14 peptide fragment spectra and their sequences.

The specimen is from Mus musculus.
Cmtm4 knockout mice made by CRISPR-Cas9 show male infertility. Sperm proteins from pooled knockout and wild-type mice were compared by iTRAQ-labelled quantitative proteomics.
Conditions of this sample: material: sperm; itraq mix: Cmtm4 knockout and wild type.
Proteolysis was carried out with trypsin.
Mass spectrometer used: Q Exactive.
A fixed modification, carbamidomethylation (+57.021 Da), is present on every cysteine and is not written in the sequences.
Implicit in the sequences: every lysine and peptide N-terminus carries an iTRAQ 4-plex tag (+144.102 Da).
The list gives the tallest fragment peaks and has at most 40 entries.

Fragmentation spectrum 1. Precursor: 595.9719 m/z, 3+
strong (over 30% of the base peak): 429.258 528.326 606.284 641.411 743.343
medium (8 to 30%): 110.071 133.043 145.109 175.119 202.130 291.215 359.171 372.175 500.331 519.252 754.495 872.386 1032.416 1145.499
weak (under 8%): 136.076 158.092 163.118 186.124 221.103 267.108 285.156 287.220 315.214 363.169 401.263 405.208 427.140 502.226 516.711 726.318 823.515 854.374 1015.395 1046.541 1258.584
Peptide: GINVILCEHSNTER, probability 99%
PTMs: only the fixed ones; Formula: C71[13C]3H124N23[15N]O25S; Calculated mass: 1784.8961 Da; Matched intensity: 91%; Bond coverage: 12 of 13; Order taken from the database: T12-E13
Annotation:
110.071 → immonium H
133.043 → immonium C(cam)
145.109 → cleaved tag
158.092 → y1-NH3
175.119 → y1
202.130 → b1
267.108 → internal-EH
287.220 → a2
315.214 → b2
363.169 → y6-H2O^2
372.175 → y6^2
401.263 → a3
405.208 → y3
427.140 → internal-CEH
429.258 → b3
500.331 → a4
502.226 → y4-NH3
516.711 → y8^2
519.252 → y4
528.326 → b4
606.284 → y5
641.411 → b5
726.318 → y6-NH3
743.343 → y6
754.495 → b6
854.374 → y7-H2O
872.386 → y7
1015.395 → y8-NH3
1032.416 → y8
1145.499 → y9
1258.584 → y10

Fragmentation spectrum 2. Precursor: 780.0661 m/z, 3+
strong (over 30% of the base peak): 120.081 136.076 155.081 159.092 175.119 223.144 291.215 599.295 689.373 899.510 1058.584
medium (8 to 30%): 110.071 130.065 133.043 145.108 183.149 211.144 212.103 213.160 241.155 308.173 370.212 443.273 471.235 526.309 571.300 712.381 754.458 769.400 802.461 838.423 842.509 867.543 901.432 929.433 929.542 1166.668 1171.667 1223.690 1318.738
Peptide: YYQLGCWGPGLPLYTLHR, probability 99%
PTMs: only the fixed ones; Formula: C108[13C]3H160N27[15N]O26S; Calculated mass: 2337.1850 Da; Matched intensity: 61%; Bond coverage: 13 of 17; Order taken from the database: P9-L11, T15-H17
Annotation:
110.071 → immonium H
133.043 → immonium C(cam)
136.076 → immonium Y
145.108 → cleaved tag
155.081 → internal-GP
159.092 → immonium W
175.119 → y1
183.149 → internal-LP-CO
211.144 → internal-LP
212.103 → internal-GPG
308.173 → b1
471.235 → b2
526.309 → y4
571.300 → a3
599.295 → b3
689.373 → y5
712.381 → b4
769.400 → b5
802.461 → y6
899.510 → y7
901.432 → a6
929.433 → b6
1166.668 → y10
1223.690 → y11

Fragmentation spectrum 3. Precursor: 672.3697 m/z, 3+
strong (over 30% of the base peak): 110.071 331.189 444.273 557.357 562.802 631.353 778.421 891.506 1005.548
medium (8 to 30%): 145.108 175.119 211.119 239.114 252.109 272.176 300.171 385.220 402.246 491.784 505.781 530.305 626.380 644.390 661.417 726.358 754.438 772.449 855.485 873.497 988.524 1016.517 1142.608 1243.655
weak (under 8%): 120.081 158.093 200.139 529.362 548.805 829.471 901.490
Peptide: WILSQTHNIFTQAGVR, probability 99%
PTMs: only the fixed ones; Formula: C89[13C]3H143N26[15N]O24; Calculated mass: 2014.0870 Da; Matched intensity: 89%; Bond coverage: 13 of 15; Order taken from the database: A13-V15
Annotation:
110.071 → immonium H
120.081 → immonium F
145.108 → cleaved tag
158.093 → y1-NH3
175.119 → y1
211.119 → internal-TH-CO
239.114 → internal-TH
252.109 → internal-HN
331.189 → b1
385.220 → y4-NH3
402.246 → y4
444.273 → b2
505.781 → b7^2
529.362 → a3
530.305 → y5
557.357 → b3
562.802 → b8^2
626.380 → b4-H2O
631.353 → y6
644.390 → b4
754.438 → b5-H2O
772.449 → b5
778.421 → y7
855.485 → b6-H2O
873.497 → b6
891.506 → y8
988.524 → y9-NH3
1005.548 → y9
1142.608 → y10
1243.655 → y11

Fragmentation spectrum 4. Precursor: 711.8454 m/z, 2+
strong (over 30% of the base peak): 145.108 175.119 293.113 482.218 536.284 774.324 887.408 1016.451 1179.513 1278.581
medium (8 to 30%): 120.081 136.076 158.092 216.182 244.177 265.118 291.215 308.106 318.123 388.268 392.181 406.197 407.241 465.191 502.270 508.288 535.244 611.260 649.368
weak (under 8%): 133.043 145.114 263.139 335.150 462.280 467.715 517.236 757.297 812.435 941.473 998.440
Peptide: VYEIYEFCR, probability 99%
PTMs: only the fixed ones; Formula: C63[13C]3H95N14[15N]O18S; Calculated mass: 1421.6771 Da; Matched intensity: 83%; Bond coverage: 8 of 8; Order taken from the database: none
Annotation:
120.081 → immonium F
133.043 → immonium C(cam)
136.076 → immonium Y
145.108 → cleaved tag
158.092 → y1-NH3
175.119 → y1
216.182 → a1
244.177 → b1
265.118 → internal-YE-CO
293.113 → internal-YE
308.106 → internal-FC
318.123 → y2-NH3
335.150 → y2
406.197 → internal-YEI
407.241 → b2
465.191 → y3-NH3
482.218 → y3
508.288 → a3
535.244 → internal-EIYE
536.284 → b3
611.260 → y4
649.368 → b4
757.297 → y5-NH3
774.324 → y5
812.435 → b5
887.408 → y6
941.473 → b6
998.440 → y7-H2O
1016.451 → y7
1179.513 → y8

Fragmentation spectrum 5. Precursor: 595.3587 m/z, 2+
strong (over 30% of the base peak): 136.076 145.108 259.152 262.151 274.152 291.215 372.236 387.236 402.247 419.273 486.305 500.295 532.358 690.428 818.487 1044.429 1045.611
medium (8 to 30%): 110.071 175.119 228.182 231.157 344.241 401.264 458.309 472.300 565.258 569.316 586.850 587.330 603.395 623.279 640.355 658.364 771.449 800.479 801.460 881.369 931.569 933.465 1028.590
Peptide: NIQSALQK, probability 99%
PTMs: only the fixed ones; Formula: C46[13C]6H92N14[15N]2O15; Calculated mass: 1188.7070 Da; Matched intensity: 62%; Bond coverage: 7 of 7; Order taken from the database: none
Annotation:
145.108 → cleaved tag
231.157 → a1
259.152 → b1
291.215 → y1
344.241 → a2
372.236 → b2
401.264 → y2-H2O
402.247 → y2-NH3
419.273 → y2
472.300 → a3
500.295 → b3
532.358 → y3
569.316 → b4-H2O
586.850 → parent-NH3^2
587.330 → b4
603.395 → y4
640.355 → b5-H2O
658.364 → b5
690.428 → y5
771.449 → b6
800.479 → y6-H2O
801.460 → y6-NH3
818.487 → y6
931.569 → y7

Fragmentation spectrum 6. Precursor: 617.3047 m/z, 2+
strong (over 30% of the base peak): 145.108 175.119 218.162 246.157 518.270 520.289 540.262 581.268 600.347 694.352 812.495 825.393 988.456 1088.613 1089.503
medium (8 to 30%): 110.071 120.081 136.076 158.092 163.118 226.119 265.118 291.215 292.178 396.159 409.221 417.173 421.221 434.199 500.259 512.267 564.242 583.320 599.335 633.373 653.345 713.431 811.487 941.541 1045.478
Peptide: TYMLFGSDR, probability 99%
PTMs: only the fixed ones; Formula: C52[13C]3H84N13[15N]O16S; Calculated mass: 1232.5981 Da; Matched intensity: 48%; Bond coverage: 6 of 8; Order taken from the database: G6-D8
Annotation:
120.081 → immonium F
136.076 → immonium Y
145.108 → cleaved tag
158.092 → y1-NH3
175.119 → y1
218.162 → a1
246.157 → b1
409.221 → b2
417.173 → y4-NH3
434.199 → y4
512.267 → a3
540.262 → b3
564.242 → y5-NH3
581.268 → y5
653.345 → b4
694.352 → y6
825.393 → y7
988.456 → y8

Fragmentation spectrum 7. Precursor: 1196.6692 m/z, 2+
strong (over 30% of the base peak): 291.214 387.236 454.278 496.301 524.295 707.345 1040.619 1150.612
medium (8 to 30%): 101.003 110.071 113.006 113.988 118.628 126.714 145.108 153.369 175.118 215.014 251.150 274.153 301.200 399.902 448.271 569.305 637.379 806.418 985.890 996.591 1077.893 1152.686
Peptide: EIHLWFKPEELIDYK, probability 99%
PTMs: only the fixed ones; Formula: C107[13C]9H174N23[15N]3O28; Calculated mass: 2391.3204 Da; Matched intensity: 54%; Bond coverage: 8 of 14; Order taken from the database: W5-K7, P8-I12
Annotation:
110.071 → immonium H
145.108 → cleaved tag
251.150 → internal-IH
274.153 → b1
291.214 → y1
387.236 → b2
454.278 → y2
496.301 → a3
524.295 → b3
569.305 → y3
637.379 → b4
1150.612 → y8

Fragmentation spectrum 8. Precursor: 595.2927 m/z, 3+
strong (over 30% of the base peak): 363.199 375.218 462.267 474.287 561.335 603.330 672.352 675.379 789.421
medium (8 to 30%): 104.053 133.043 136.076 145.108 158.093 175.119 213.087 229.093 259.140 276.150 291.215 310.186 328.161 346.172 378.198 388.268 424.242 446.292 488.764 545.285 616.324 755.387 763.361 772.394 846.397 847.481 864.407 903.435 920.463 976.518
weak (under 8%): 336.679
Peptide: MVVECTMNNVVSTR, probability 99%
PTMs: only the fixed ones; Formula: C69[13C]3H126N21[15N]O24S3; Calculated mass: 1782.8548 Da; Matched intensity: 76%; Bond coverage: 12 of 13; Order taken from the database: S12-T13
Annotation:
104.053 → immonium M
133.043 → immonium C(cam)
145.108 → cleaved tag
158.093 → y1-NH3
175.119 → y1
229.093 → internal-NN
259.140 → y2-NH3
276.150 → b1
328.161 → internal-NNV
346.172 → y3-NH3
363.199 → y3
375.218 → b2
446.292 → a3
462.267 → y4
474.287 → b3
561.335 → y5
603.330 → b4
675.379 → y6
763.361 → b5
772.394 → y7-NH3
789.421 → y7
846.397 → b6-H2O
864.407 → b6
903.435 → y8-NH3
920.463 → y8

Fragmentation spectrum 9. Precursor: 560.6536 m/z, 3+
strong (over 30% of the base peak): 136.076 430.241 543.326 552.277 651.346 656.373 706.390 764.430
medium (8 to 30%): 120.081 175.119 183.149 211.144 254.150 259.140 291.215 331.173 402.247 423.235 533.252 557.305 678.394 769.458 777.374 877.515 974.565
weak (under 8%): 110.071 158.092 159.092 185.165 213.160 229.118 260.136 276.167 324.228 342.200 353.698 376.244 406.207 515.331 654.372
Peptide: DAVIYPILVEFTR, probability 99%
PTMs: only the fixed ones; Formula: C77[13C]3H126N17[15N]O21; Calculated mass: 1678.9416 Da; Matched intensity: 82%; Bond coverage: 12 of 12; Order taken from the database: none
Annotation:
120.081 → immonium F
136.076 → immonium Y
158.092 → y1-NH3
175.119 → y1
183.149 → internal-PI-CO
185.165 → internal-VI-CO
211.144 → internal-PI
213.160 → internal-VI
229.118 → internal-VE
259.140 → y2-NH3
260.136 → b1
276.167 → y2
324.228 → internal-PIL
331.173 → b2
342.200 → internal-LVE
402.247 → a3
406.207 → y3-NH3
423.235 → y3
430.241 → b3
515.331 → a4
543.326 → b4
552.277 → y4
651.346 → y5
678.394 → a5
706.390 → b5
764.430 → y6
877.515 → y7
974.565 → y8

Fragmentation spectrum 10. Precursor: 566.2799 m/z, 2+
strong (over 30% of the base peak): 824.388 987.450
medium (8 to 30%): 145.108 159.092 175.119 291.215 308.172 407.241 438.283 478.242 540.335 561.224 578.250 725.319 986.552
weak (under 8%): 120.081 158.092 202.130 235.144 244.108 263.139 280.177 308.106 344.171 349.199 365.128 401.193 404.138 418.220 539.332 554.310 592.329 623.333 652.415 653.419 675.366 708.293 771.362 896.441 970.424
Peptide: YVFCGWR, probability 99%
PTMs: only the fixed ones; Formula: C51[13C]3H74N13[15N]O11S; Calculated mass: 1130.5453 Da; Matched intensity: 53%; Bond coverage: 6 of 6; Order taken from the database: none
Annotation:
120.081 → immonium F
145.108 → cleaved tag
158.092 → y1-NH3
159.092 → immonium W
175.119 → y1
244.108 → internal-GW
280.177 → a1
308.106 → internal-FC
308.172 → b1
344.171 → y2-NH3
365.128 → internal-FCG
401.193 → y3-NH3
404.138 → internal-CGW
407.241 → b2
418.220 → y3
554.310 → b3
561.224 → y4-NH3
578.250 → y4
708.293 → y5-NH3
725.319 → y5
771.362 → b5
824.388 → y6

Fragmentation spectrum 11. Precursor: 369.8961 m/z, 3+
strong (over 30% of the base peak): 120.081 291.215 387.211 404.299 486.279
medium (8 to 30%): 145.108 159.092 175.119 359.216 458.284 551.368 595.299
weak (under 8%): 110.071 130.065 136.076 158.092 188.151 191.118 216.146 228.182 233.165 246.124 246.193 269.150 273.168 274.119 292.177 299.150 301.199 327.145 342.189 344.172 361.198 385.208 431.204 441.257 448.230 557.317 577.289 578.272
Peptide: AGNVAFLK, probability 99%
PTMs: only the fixed ones; Formula: C46[13C]6H86N12[15N]2O12; Calculated mass: 1106.6692 Da; Matched intensity: 74%; Bond coverage: 7 of 7; Order taken from the database: none
Annotation:
120.081 → immonium F
145.108 → cleaved tag
188.151 → a1
216.146 → b1
273.168 → b2
291.215 → y1
359.216 → a3
387.211 → b3
404.299 → y2
458.284 → a4
486.279 → b4
551.368 → y3
557.317 → b5

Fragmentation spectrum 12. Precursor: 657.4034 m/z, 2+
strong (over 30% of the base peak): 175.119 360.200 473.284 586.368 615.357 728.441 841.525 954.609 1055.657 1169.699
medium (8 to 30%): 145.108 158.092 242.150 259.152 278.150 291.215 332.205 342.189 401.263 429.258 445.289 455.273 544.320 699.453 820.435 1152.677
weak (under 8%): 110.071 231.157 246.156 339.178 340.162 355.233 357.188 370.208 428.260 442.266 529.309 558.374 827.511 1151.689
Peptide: NTLLIAGLQAR, probability 99%
PTMs: only the fixed ones; Formula: C55[13C]3H104N17[15N]O16; Calculated mass: 1312.7949 Da; Matched intensity: 75%; Bond coverage: 9 of 10; Order taken from the database: L8-Q9
Annotation:
145.108 → cleaved tag
158.092 → y1-NH3
175.119 → y1
231.157 → a1
242.150 → internal-LQ
246.156 → y2
259.152 → b1
332.205 → a2
342.189 → b2-H2O
355.233 → internal-LIAG
357.188 → y3-NH3
360.200 → b2
370.208 → internal-AGLQ
445.289 → a3
455.273 → b3-H2O
473.284 → b3
544.320 → y5
558.374 → a4
586.368 → b4
615.357 → y6
699.453 → b5
728.441 → y7
827.511 → b7
841.525 → y8
954.609 → y9
1055.657 → y10

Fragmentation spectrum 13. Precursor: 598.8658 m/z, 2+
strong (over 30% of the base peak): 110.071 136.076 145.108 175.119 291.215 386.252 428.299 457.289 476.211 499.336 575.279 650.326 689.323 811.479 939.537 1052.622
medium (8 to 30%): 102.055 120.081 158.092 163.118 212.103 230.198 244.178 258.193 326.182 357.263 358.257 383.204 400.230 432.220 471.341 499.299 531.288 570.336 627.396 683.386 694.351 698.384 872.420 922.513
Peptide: LQLQAVGPAR, probability 99%
PTMs: only the fixed ones; Formula: C50[13C]3H93N16[15N]O14; Calculated mass: 1195.7159 Da; Matched intensity: 43%; Bond coverage: 7 of 9; Order taken from the database: G7-A9
Annotation:
145.108 → cleaved tag
158.092 → y1-NH3
175.119 → y1
230.198 → a1
258.193 → b1
326.182 → y3-NH3
358.257 → a2
383.204 → y4-NH3
386.252 → b2
400.230 → y4
471.341 → a3
499.299 → y5
499.336 → b3
570.336 → y6
627.396 → b4
811.479 → y8
922.513 → y9-NH3
939.537 → y9

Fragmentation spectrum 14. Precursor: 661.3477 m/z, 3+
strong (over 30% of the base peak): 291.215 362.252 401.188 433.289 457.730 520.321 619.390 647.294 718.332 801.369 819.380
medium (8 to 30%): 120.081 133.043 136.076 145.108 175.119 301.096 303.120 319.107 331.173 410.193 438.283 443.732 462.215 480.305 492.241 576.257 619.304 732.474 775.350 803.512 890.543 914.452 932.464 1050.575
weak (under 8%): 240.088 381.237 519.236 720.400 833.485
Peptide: ADMGGAATICSAIVSAAK, probability 99%
PTMs: only the fixed ones; Formula: C77[13C]6H144N22[15N]2O27S2; Calculated mass: 1981.0216 Da; Matched intensity: 78%; Bond coverage: 16 of 17; Order taken from the database: A1-D2
Annotation:
133.043 → immonium C(cam)
145.108 → cleaved tag
291.215 → y1
301.096 → internal-CSA-H2O
319.107 → internal-CSA
331.173 → b2
362.252 → y2
433.289 → y3
462.215 → b3
519.236 → b4
520.321 → y4
576.257 → b5
619.304 → a6
619.390 → y5
647.294 → b6
718.332 → b7
732.474 → y6
801.369 → b8-H2O
803.512 → y7
819.380 → b8
890.543 → y8
914.452 → b9-H2O
932.464 → b9
1050.575 → y9